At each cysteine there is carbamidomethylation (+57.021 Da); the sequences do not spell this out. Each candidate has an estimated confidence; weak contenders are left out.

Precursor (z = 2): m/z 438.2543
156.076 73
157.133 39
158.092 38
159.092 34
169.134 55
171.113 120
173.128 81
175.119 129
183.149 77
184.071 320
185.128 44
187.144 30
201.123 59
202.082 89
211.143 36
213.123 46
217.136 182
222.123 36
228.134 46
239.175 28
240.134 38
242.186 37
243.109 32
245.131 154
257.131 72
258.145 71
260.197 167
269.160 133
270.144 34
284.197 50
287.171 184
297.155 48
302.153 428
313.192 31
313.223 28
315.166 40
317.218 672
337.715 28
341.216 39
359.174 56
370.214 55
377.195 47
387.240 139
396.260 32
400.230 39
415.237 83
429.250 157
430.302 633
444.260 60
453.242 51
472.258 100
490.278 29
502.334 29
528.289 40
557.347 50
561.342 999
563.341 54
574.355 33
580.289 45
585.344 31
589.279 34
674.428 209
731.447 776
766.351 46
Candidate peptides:
1. GSGLMLGLK - secure
Theoretical neutral mass: 874.4946 Da
Error: -0.7 ppm
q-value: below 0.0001
Protein's organism: Ruegeria pomeroyi
Order taken from the database: G1-S2, L8-K9
Interpreted peaks:
mz,ion
171.113,GL internal
184.071,b3-H2O
202.082,b3
217.136,LM-CO internal
240.134,SGL-H2O internal
242.186,y2-H2O
245.131,LM internal
258.145,SGL internal
260.197,y2
284.197,LGL internal
287.171,a4
297.155,b4-H2O
302.153,GLM internal
315.166,b4
317.218,y3
337.715,y6 2+
415.237,GLML internal
429.250,precursor-H2O 2+
430.302,y4
561.342,y5
674.428,y6
731.447,y7

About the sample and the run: The study covers Alteromonas macleodii and Ruegeria pomeroyi DSS-3. Conditions of this sample: strain: DSS-3; material: cells; medium: acetate. The digest was prepared with trypsin. Mass spectrometer: Orbitrap Fusion.